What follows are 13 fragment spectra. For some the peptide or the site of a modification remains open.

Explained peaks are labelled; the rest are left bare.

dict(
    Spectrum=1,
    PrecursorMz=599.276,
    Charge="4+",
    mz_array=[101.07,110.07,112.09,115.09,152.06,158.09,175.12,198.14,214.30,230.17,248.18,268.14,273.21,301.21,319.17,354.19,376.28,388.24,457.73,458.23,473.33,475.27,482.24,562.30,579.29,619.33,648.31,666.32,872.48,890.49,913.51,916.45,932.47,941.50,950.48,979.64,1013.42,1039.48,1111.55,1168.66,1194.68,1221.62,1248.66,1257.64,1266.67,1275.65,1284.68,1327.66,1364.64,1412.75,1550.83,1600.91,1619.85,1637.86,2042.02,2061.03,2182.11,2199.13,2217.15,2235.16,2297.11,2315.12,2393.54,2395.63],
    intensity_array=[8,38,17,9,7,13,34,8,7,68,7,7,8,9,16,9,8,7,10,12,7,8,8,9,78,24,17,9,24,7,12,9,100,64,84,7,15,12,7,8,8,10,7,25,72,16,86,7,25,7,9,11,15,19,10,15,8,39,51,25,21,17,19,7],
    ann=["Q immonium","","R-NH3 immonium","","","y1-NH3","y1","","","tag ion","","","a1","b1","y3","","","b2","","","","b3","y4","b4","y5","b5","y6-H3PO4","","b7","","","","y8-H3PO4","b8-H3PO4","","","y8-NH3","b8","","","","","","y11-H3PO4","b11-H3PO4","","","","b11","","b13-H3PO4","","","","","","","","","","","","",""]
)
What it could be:
1. (tmt)-ASSSGPRS(ph)PLDQRS(ph)PYGSR (confident)
Molecular formula: C90[13C]4H155N30[15N]O38P2
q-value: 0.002
From protein: Chromodomain-helicase-DNA-binding protein 1 (CHD1, O14646)

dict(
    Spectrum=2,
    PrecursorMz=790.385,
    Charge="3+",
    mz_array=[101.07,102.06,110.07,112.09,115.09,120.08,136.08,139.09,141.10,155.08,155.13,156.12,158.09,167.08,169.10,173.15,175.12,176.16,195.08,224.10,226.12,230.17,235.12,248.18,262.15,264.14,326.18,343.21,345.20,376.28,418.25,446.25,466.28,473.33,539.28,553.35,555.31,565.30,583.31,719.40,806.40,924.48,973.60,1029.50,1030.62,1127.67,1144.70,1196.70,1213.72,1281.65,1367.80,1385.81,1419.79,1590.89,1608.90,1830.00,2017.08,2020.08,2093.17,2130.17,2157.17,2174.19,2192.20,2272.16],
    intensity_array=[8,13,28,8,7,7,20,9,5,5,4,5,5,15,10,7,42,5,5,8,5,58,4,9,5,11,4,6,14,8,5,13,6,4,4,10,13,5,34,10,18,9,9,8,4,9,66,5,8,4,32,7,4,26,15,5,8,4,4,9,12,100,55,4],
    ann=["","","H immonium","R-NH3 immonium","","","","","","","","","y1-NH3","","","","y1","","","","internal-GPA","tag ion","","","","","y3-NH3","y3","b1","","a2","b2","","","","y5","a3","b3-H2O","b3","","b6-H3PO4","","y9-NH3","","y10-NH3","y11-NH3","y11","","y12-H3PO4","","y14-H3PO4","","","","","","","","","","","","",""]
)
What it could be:
1. (tmt)-DTHPGS(ph)PGS(ph)PGPALRPLPAR (fairly confident)
Molecular formula: C94[13C]4H160N29[15N]O34P2
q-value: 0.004
From protein: Zinc finger protein 444 (ZNF444, Q8N0Y2)

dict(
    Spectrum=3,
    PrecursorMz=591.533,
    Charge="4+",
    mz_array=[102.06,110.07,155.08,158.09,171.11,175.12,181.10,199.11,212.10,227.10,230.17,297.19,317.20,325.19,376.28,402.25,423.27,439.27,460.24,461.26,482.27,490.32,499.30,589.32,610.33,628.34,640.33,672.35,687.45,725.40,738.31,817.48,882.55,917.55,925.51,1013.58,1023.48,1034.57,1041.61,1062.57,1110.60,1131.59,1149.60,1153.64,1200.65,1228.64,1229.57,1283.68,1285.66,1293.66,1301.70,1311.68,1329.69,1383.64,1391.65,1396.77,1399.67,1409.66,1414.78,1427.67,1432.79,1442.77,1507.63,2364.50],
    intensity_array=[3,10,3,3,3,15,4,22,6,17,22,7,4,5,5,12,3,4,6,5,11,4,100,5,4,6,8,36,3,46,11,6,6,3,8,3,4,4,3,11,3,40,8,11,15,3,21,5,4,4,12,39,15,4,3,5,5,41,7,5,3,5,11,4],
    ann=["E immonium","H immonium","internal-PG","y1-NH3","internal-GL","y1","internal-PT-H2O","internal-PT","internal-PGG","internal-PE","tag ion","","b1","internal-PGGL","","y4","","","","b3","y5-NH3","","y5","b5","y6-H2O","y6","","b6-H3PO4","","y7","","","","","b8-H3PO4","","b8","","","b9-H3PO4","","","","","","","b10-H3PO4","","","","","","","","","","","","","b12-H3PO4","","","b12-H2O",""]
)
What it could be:
1. (tmt)-SSGAGT(ph)PRHS(ph)PTLPEPGGLR (fairly confident)
2. (tmt)-SSGAGT(ph)PRHSPT(ph)LPEPGGLR (doubtful)
The fragments leave the site open.
Molecular formula: C91[13C]4H158N29[15N]O36P2
From protein: RNA-binding protein MEX3D (MEX3D, Q86XN8)

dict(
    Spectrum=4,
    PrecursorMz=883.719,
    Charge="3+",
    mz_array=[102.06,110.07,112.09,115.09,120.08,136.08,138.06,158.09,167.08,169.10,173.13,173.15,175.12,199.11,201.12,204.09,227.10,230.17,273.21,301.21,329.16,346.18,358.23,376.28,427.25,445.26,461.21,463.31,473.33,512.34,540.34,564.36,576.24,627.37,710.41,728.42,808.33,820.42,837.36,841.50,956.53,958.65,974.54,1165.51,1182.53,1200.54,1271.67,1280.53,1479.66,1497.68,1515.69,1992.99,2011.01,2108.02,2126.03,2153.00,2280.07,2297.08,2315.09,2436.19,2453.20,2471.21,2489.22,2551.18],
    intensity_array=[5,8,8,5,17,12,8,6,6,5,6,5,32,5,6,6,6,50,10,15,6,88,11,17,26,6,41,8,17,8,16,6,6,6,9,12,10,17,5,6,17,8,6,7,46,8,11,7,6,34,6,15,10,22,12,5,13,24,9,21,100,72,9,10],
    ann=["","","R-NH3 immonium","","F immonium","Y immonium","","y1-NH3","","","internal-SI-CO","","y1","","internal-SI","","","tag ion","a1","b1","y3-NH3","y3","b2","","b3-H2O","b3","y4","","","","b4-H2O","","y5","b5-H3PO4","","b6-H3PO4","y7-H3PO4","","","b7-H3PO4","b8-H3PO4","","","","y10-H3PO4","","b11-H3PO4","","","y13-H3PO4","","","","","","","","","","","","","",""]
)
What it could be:
1. (tmt)-AGSIS(ph)TLDSLDFARYS(ph)DDGNR (tentative)
2. (tmt)-AGSIST(ph)LDSLDFARYS(ph)DDGNR (doubtful)
3. (tmt)-AGS(ph)ISTLDSLDFARYS(ph)DDGNR (doubtful)
The fragments leave the site open.
From protein: RAB11-binding protein RELCH (RELCH, Q9P260)

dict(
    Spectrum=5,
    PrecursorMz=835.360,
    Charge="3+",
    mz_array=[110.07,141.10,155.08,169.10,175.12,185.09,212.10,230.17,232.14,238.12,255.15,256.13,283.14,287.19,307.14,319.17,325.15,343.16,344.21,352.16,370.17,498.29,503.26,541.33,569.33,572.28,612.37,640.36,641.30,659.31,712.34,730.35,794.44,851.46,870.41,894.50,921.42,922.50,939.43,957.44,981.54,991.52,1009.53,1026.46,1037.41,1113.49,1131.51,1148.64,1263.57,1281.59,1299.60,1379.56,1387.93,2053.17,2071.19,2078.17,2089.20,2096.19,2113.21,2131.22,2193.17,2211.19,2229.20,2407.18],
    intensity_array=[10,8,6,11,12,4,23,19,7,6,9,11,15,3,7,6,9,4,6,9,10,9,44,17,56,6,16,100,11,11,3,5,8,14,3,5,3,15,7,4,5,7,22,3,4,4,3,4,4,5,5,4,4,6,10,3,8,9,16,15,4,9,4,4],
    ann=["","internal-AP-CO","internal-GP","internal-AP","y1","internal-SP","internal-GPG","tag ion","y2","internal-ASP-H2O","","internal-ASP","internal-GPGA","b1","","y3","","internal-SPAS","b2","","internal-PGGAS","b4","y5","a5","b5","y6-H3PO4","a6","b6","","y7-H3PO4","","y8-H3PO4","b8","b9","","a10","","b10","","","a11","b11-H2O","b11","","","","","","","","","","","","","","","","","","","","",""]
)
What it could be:
1. (tmt)-GGPGAAPGGASPASSSS(ph)AASS(ph)PSSGR (doubtful)
2. (tmt)-GGPGAAPGGASPASSS(ph)SAASS(ph)PSSGR (doubtful)
3. (tmt)-GGPGAAPGGASPASS(ph)SSAASS(ph)PSSGR (doubtful)
4. (tmt)-GGPGAAPGGASPAS(ph)SSSAASS(ph)PSSGR (doubtful)
The fragments leave the site open.
From protein: Krueppel-like factor 16 (KLF16, Q9BXK1)

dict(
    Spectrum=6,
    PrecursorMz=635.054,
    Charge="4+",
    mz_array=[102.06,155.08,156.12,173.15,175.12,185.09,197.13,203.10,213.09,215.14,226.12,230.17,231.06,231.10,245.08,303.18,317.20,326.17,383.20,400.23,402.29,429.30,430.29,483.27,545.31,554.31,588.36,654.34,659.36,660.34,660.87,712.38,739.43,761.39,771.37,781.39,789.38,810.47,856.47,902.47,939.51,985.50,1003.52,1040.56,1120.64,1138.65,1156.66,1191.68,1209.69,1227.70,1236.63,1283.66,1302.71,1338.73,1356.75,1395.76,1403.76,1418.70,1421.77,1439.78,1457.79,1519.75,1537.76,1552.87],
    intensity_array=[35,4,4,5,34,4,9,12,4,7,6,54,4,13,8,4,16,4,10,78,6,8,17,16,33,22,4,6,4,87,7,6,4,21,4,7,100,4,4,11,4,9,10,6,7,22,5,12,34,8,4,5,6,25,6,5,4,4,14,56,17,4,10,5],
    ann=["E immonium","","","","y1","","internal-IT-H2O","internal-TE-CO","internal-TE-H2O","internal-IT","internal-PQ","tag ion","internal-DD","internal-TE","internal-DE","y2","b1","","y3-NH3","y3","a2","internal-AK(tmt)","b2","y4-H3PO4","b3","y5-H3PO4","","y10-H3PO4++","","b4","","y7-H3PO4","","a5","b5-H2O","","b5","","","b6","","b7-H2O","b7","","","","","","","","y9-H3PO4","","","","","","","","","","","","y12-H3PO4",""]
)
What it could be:
1. (tmt)-SIDDEITEAK(tmt)S(ph)GTAT(ph)PQR (leaning)
2. (tmt)-SIDDEIT(ph)EAK(tmt)SGTAT(ph)PQR (doubtful)
The fragments leave the site open.
From protein: 5'-AMP-activated protein kinase catalytic subunit alpha-1 (PRKAA1, Q13131)

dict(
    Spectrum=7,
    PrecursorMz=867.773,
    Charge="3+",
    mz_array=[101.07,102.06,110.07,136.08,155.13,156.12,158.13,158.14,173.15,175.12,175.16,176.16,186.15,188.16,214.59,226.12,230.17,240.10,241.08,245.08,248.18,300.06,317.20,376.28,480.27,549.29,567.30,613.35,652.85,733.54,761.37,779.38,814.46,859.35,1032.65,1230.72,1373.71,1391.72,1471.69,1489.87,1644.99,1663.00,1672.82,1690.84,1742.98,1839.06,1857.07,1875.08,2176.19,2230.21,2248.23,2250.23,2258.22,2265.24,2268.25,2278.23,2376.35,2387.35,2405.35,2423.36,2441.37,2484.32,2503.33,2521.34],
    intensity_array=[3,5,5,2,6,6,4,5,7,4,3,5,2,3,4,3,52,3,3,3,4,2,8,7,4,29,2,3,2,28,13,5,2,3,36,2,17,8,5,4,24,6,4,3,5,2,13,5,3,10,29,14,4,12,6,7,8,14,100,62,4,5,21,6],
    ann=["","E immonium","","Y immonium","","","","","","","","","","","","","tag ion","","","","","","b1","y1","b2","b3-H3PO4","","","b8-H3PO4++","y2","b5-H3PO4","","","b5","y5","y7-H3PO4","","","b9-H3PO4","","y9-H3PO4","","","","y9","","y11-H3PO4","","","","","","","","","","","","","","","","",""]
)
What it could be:
1. (tmt)-SYS(ph)PDGK(tmt)ES(ph)PSDK(tmt)K(tmt) (confident)
Molecular formula: C96[13C]16H183N21[15N]4O40P2
From protein: Matrin-3 (MATR3, P43243)

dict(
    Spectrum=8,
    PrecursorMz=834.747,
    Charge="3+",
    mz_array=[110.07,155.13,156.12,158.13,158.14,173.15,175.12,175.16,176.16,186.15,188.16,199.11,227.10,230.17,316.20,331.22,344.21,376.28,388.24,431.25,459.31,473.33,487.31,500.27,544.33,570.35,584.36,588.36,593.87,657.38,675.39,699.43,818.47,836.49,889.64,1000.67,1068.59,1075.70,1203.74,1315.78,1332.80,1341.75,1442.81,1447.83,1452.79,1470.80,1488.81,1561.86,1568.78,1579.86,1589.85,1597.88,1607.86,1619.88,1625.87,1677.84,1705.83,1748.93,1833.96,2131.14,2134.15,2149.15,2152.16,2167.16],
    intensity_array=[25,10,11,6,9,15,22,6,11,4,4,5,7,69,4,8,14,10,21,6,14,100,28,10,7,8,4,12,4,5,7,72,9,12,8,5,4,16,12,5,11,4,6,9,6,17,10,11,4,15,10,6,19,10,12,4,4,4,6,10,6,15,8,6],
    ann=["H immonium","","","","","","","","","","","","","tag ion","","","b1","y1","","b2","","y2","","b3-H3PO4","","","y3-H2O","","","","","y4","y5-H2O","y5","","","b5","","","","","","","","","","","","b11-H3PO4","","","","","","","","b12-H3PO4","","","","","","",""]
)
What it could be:
1. (tmt)-NSS(ph)IK(tmt)S(ph)SSGAEHPEPK(tmt) (doubtful)
2. (tmt)-NSS(ph)IK(tmt)SS(ph)SGAEHPEPK(tmt) (doubtful)
3. (tmt)-NSS(ph)IK(tmt)SSS(ph)GAEHPEPK(tmt) (doubtful)
4. (tmt)-NSSIK(tmt)S(ph)S(ph)SGAEHPEPK(tmt) (doubtful)
The fragments leave the site open.
From protein: Ras-associated and pleckstrin homology domains-containing protein 1 (RAPH1, Q70E73)

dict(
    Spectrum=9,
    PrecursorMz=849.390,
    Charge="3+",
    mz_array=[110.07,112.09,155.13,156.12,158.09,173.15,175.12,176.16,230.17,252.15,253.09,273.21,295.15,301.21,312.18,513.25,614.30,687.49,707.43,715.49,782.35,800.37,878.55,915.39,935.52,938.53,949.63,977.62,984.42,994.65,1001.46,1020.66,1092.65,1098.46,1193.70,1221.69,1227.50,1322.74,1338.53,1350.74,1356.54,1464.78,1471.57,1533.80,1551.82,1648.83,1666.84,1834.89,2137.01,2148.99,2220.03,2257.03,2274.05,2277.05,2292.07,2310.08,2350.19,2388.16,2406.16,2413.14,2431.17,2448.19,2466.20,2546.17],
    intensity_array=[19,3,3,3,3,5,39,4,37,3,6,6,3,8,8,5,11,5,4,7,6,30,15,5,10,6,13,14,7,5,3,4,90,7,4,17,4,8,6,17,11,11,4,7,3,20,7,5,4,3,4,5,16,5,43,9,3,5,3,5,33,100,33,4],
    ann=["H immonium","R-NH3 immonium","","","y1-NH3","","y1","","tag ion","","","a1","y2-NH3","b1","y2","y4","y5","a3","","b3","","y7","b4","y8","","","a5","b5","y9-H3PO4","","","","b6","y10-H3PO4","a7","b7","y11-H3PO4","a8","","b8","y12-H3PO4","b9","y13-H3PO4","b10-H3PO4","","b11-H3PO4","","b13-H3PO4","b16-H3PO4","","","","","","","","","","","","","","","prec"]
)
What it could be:
1. (tmt)-AGK(tmt)YVDEENS(ph)DGETSNHR (confident)
Molecular formula: C96[13C]8H163N28[15N]2O42P
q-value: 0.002
From protein: Protein KRI1 homolog (KRI1, Q8N9T8)

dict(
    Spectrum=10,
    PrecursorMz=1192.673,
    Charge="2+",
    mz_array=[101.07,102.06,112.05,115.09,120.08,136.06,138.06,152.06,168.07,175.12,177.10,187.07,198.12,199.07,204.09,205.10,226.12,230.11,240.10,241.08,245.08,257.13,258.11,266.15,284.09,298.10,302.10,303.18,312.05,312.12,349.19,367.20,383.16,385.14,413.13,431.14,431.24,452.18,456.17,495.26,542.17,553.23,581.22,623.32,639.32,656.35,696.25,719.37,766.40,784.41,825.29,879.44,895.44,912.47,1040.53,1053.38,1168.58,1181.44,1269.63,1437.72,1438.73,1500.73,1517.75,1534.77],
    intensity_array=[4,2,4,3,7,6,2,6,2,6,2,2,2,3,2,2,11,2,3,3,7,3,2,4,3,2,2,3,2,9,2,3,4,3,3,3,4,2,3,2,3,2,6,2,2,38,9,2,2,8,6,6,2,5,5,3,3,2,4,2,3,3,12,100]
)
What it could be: unknown

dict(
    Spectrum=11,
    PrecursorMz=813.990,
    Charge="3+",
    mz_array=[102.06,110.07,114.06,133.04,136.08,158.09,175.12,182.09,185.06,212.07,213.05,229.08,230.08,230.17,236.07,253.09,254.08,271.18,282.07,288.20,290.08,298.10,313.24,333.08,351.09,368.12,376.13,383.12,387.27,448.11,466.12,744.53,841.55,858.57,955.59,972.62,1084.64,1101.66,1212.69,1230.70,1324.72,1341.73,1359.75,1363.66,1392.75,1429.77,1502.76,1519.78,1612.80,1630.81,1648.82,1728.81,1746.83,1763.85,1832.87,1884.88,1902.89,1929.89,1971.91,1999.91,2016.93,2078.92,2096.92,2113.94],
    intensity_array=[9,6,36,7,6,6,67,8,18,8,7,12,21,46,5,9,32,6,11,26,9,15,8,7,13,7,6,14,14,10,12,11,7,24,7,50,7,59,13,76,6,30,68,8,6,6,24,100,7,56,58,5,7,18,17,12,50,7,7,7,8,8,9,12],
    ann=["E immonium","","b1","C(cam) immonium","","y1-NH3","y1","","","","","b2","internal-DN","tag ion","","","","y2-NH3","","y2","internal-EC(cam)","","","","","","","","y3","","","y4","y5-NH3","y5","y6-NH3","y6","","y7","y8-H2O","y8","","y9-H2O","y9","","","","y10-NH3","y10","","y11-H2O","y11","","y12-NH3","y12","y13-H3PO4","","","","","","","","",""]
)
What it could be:
1. (ac)-ADNS(ph)S(ph)DEC(cam)EEENNK(tmt)VLR (confident)
Molecular formula: C87[13C]4H149N26[15N]O45P2S
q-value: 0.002
From protein: Isoform 2 of Intraflagellar transport protein 46 homolog (IFT46, Q9NQC8-2)

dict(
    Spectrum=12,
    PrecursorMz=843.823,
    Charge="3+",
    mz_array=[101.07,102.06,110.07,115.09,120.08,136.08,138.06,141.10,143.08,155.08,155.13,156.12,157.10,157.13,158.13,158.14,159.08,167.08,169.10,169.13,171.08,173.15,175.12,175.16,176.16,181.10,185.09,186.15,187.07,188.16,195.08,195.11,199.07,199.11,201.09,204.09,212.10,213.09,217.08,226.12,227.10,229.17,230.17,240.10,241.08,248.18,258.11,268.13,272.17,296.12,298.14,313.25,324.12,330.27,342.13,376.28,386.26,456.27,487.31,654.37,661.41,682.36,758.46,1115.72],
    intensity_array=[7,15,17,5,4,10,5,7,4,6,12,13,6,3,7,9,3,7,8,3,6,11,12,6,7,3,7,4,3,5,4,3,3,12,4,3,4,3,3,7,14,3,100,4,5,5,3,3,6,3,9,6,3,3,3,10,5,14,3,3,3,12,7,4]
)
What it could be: not identified

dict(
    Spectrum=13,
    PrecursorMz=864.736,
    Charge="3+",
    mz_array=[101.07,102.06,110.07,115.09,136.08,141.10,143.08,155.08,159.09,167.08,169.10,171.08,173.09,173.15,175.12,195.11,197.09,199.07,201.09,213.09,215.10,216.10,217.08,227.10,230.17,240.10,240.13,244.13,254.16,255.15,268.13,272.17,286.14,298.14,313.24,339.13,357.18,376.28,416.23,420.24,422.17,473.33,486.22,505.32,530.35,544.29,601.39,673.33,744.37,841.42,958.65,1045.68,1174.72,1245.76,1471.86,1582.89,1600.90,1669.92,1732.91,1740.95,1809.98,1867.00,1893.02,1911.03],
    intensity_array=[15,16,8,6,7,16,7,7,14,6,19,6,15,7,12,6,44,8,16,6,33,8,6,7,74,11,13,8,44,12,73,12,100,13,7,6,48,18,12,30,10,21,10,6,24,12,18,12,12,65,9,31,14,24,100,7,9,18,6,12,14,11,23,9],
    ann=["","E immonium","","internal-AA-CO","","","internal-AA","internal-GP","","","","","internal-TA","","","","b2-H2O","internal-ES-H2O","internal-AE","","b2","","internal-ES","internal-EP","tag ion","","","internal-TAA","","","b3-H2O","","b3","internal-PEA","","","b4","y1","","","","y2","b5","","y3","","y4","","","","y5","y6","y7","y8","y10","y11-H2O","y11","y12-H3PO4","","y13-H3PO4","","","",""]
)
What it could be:
1. (ac)-ATAAETS(ph)AS(ph)EPEAESK(tmt)AGPK(tmt) (tentative)
2. (ac)-ATAAET(ph)SAS(ph)EPEAESK(tmt)AGPK(tmt) (doubtful)
3. (ac)-ATAAET(ph)S(ph)ASEPEAESK(tmt)AGPK(tmt) (doubtful)
The fragments leave the site open.
From protein: Spliceosome associated factor 3, U4/U6 recycling protein (SART3, Q15020)

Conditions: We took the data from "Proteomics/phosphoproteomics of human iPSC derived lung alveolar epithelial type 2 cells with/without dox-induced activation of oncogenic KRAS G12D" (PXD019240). Sample species: Homo sapiens. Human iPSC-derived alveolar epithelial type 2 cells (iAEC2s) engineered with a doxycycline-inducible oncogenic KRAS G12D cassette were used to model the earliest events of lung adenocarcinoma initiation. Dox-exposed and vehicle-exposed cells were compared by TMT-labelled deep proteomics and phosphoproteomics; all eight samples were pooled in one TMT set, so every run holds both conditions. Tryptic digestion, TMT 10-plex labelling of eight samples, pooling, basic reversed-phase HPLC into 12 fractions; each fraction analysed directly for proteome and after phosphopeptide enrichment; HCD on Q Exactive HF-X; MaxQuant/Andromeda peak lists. Protease used: trypsin. Note that the instrument was Q Exactive HF-X. Peaks come from MaxQuant's processed lists, in which most multiply charged fragments are given as 1+.